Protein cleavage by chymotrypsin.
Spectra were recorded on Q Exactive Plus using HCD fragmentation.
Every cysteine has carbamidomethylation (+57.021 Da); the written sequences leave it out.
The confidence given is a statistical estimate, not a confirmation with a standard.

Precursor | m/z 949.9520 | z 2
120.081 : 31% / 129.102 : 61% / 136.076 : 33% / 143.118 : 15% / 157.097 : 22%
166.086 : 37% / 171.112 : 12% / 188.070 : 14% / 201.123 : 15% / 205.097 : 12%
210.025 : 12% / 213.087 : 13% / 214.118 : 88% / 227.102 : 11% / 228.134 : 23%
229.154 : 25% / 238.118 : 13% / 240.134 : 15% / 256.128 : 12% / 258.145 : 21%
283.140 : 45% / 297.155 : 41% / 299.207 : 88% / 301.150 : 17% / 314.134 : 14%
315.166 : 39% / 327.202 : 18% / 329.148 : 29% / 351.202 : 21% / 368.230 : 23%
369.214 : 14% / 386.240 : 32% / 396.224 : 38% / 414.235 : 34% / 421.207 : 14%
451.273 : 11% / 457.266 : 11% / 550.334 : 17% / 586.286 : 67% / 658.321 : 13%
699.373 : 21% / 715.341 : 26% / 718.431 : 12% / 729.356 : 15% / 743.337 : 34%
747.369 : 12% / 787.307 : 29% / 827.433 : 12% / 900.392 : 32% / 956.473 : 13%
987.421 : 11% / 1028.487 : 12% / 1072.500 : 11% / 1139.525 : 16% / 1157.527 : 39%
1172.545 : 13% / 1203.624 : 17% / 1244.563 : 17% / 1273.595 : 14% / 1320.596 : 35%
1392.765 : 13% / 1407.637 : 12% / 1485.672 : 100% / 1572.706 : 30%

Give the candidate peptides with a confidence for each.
{"VGGLSPDTSEEQIKEYF": "99%"}

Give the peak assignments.
1485.672 is y12, 299.207 is a4, 214.118 is b3, 586.286 is y4, 129.102 is a2, 315.166 is GGLS internal, 396.224 is b5-H2O, 166.086 is y1, 414.235 is b5, 743.337 is y12^2+, 136.076 is imm(Y), 386.240 is a5, 120.081 is imm(F), 1572.706 is y13, 329.148 is y2, 228.134 is GGL internal, 157.097 is b2, 699.373 is y5, 258.145 is KE internal, 327.202 is b4, 143.118 is GL-CO internal, 240.134 is KE-H2O internal, 201.123 is LS internal, 314.134 is PDT internal, 421.207 is KEY internal, 1273.595 is y10, 956.473 is y7, 213.087 is PD internal, 1172.545 is y9, 171.112 is GL internal, 827.433 is y6

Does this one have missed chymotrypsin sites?
After L4 and Y16; 2 in total.

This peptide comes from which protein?
Heterogeneous nuclear ribonucleoprotein D-like (HNRNPDL, O14979), residues 237 to 253.

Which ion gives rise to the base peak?
m/z 1485.672 corresponds to y12, i.e. the last 12 residues (PDTSEEQIKEYF), charge 1+.